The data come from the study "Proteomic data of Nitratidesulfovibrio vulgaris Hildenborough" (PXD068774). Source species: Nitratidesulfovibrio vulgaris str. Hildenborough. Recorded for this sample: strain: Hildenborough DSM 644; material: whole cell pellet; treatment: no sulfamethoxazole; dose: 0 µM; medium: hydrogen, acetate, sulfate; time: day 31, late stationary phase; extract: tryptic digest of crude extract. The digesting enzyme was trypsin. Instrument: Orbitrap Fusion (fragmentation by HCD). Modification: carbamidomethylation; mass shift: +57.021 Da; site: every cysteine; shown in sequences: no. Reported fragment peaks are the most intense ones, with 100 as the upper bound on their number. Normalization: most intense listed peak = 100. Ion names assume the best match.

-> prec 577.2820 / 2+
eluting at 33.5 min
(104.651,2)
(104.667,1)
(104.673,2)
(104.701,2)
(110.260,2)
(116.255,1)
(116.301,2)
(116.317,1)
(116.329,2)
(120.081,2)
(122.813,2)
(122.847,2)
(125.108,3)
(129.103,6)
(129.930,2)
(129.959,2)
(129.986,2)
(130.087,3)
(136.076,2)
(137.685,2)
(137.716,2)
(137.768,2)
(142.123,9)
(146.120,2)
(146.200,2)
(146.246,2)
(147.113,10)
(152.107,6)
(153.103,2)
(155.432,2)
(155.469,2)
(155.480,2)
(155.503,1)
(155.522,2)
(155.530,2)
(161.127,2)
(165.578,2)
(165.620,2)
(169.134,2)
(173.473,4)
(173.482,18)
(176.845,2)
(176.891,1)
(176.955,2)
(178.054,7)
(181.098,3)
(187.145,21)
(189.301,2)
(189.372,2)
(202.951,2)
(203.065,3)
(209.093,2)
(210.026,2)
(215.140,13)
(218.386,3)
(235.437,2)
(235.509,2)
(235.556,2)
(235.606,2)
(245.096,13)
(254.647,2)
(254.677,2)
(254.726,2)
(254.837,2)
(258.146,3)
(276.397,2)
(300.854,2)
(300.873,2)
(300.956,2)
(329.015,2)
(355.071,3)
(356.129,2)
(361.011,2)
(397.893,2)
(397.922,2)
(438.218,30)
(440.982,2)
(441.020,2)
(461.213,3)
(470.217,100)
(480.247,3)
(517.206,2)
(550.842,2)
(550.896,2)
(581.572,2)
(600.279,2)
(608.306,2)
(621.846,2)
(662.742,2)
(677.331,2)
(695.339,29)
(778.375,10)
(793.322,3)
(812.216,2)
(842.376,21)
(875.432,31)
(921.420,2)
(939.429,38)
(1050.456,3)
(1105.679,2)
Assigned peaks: y1+ +K at 147.11, y4+ +GFE at 480.25, y5+ +Q at 608.31, y6+ +S at 695.34, y7+ +M[+15.9949] at 842.38, y8+ +P at 939.43, y8++ at 470.22, b2+ +LT at 215.14, y1-H2O+ at 129.10, y1-NH3+ at 130.09, y2-H2O+ at 258.15, y6-H2O+ at 677.33, y7-CH4SO+ at 778.38, y8-CH4SO+ at 875.43, y8-H2O+ at 921.42, y8-CH4SO++ at 438.22, y8-H2O++ at 461.21, a2+ at 187.15, int PM[+15.9949] at 245.10, int PM[+15.9949]SQG at 517.21, imm. F at 120.08
Peptide candidates:
  LTPM[+15.9949]SQGFEK, probability 99%
Precursor error: +0.8 ppm | Matched intensity: 65% | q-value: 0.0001 | From protein: OmpA family protein (DVU_1422, Q72C62) | Location: 132-141 | Taxon: Nitratidesulfovibrio vulgaris